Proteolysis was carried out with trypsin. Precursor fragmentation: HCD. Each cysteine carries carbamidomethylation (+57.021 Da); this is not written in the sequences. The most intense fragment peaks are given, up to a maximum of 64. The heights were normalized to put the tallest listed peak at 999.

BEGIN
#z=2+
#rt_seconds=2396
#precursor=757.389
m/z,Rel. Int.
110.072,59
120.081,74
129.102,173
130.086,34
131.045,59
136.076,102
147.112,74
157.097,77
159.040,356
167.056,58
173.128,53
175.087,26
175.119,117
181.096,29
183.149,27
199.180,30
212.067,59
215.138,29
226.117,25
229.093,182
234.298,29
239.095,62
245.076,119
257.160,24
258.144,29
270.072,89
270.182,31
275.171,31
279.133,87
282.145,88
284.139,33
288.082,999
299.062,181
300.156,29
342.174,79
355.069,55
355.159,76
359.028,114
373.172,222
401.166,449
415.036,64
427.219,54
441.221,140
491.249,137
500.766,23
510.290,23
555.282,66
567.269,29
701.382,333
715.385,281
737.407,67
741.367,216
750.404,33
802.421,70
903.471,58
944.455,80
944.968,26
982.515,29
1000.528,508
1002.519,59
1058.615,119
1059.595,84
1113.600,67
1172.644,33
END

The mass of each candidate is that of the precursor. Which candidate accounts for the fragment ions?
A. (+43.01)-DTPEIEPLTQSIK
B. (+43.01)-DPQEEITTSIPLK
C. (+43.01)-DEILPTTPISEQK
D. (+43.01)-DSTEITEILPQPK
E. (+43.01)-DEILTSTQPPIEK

C, i.e. (+43.01)-DEILPTTPISEQK.

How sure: 0.99
Explained peaks:
- y1-H2O, 129.102
- y1-NH3, 130.086
- a1, 131.045
- y1, 147.112
- b1, 159.040
- y2-H2O, 257.160
- y2-NH3, 258.144
- b2-H2O, 270.072
- y2, 275.171
- int(PTT-H2O), 282.145
- b2, 288.082
- int(PTT), 300.156
- a3, 373.172
- b3, 401.166
- int(PISE), 427.219
- y4, 491.249
- y9(2+), 500.766
- int(PTTPI), 510.290
- y6, 701.382
- y7, 802.421
- y8, 903.471
- y9-H2O, 982.515
- y9, 1000.528
- y10, 1113.600